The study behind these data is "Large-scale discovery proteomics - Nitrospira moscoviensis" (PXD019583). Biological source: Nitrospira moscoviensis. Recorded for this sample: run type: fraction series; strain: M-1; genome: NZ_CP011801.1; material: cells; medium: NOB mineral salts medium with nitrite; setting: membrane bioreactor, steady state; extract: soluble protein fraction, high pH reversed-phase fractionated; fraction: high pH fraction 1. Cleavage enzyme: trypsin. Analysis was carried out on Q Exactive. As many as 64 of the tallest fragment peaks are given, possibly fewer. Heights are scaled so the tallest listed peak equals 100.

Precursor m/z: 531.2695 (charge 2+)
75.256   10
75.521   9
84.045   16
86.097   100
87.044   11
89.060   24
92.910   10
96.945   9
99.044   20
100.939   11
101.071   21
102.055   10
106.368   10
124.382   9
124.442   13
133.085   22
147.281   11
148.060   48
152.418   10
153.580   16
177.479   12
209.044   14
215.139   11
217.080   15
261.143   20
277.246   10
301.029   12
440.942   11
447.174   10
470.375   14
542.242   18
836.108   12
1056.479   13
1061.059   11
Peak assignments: 148.060 -> y1, 261.143 -> y2, 217.080 -> b2, 447.174 -> b4, 542.242 -> b5-H2O, 84.045 -> immonium E-H2O, 86.097 -> immonium L/I, 101.071 -> immonium Q, 102.055 -> immonium E
Candidates: {"TDETLIQLE": 0.98}
Molecular formula: C45H76N10O19
Calculated monoisotopic mass: 1060.5288 Da
Precursor mass error: -4.1 ppm
Intensity explained: 45%
Cleavages seen: 4 of 8
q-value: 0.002
Taxon: Nitrospira moscoviensis
Precursor neutral mass: 1060.524 Da
Stretches of unproven order: T1-D2, E3-T4, L5-Q7